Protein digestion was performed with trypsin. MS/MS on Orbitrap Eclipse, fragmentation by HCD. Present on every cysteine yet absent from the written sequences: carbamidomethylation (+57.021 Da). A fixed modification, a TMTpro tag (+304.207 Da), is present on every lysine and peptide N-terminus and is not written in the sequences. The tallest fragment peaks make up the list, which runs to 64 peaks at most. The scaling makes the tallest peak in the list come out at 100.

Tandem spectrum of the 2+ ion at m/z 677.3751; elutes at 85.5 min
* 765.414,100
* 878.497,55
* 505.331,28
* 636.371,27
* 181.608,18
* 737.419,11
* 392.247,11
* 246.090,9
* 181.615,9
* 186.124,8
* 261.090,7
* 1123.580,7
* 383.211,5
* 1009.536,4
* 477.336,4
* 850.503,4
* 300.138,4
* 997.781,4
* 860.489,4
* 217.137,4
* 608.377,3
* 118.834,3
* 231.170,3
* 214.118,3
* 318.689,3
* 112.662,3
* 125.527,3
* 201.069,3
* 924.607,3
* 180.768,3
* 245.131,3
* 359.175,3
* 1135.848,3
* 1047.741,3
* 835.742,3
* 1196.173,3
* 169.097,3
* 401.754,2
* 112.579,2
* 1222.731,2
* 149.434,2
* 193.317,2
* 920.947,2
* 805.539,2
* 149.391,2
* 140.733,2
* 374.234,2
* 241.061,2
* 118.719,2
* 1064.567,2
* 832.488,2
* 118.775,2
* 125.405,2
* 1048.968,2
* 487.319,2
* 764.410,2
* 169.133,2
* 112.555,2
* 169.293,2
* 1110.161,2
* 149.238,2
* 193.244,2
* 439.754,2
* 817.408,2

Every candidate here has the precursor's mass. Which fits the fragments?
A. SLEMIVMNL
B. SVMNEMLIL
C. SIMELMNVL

C
Counting the matched b and y ions gives 4 for A, 1 for B and 8 for C.

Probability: 0.99
Peak identities: 765.41 (b4) | 878.50 (b5) | 505.33 (b2) | 636.37 (b3) | 737.42 (a4) | 392.25 (b1) | 246.09 (int MN) | 186.12 (int NV-CO) | 261.09 (int ME) | 1123.58 (b7) | 1009.54 (b6) | 477.34 (a2) | 850.50 (a5) | 860.49 (b5-H2O) | 217.14 (int IM-CO) | 608.38 (a3) | 231.17 (y2) | 214.12 (int NV) | 245.13 (int IM) | 359.18 (int LMN) | 487.32 (b2-H2O)